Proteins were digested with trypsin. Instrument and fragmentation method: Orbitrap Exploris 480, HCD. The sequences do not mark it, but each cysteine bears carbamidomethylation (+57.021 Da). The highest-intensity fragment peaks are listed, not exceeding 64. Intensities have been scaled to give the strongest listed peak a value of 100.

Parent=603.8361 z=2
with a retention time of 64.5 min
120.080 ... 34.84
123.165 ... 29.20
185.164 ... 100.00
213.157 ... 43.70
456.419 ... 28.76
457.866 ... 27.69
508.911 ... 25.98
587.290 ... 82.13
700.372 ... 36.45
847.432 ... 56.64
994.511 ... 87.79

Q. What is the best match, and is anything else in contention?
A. VIFFLPWER
Match confidence: very high, 99%

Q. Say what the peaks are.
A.
120.080: imm F
185.164: a2
213.157: b2
587.290: y4
700.372: y5
847.432: y6
994.511: y7